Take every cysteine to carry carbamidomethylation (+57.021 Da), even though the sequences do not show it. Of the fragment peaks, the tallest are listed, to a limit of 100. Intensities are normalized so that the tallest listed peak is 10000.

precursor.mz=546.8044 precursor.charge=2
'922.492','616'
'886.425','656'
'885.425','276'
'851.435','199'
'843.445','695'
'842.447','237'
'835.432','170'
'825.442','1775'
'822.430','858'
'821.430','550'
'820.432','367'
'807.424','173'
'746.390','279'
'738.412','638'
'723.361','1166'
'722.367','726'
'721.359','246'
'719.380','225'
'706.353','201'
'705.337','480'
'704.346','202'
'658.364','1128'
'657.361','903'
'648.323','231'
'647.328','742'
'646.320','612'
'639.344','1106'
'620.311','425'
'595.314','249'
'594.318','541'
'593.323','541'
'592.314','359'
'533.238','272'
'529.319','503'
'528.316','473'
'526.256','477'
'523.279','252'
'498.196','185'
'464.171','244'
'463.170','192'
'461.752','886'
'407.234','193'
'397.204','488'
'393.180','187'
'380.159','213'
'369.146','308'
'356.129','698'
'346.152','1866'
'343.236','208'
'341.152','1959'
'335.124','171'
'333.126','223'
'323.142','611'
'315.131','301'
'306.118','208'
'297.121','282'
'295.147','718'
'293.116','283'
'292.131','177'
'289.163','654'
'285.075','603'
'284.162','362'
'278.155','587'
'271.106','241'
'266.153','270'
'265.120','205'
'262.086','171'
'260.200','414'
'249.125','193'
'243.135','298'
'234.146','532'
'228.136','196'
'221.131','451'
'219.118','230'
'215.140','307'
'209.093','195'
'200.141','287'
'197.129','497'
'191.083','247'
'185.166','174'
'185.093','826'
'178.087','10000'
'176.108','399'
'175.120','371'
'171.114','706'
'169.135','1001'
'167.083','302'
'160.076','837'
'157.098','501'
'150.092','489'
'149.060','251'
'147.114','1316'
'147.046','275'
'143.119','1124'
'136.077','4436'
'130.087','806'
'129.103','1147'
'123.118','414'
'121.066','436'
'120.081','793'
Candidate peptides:
1. VAPSVLEYSK [high]
Mods: none; Calculated monoisotopic mass: 1091.5863 Da; Share of listed intensity explained: 26%; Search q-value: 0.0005; Taxon: Bombyx mori; Precursor neutral mass: 1091.594 Da; Order not fixed by the main ion series: V1-A2, E7-Y8
Peaks accounted for:
129.103 → y(1)-H2O
130.087 → y(1)-NH3
136.077 → Y immonium
143.119 → a(2)
147.114 → y(1)
171.114 → b(2)
234.146 → y(2)
266.153 → int PSV-H2O
284.162 → int PSV
461.752 → y(8)++
526.256 → y(4)
639.344 → y(5)
738.412 → y(6)
807.424 → y(7)-H2O
825.442 → y(7)
922.492 → y(8)

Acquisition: The biological material was derived from Bombyx mori. Recorded for this sample: material: whole animal; time: egg, freshly laid (white); stage: egg. enzyme=trypsin. Instrument: Orbitrap Exploris 480 (fragmentation by HCD).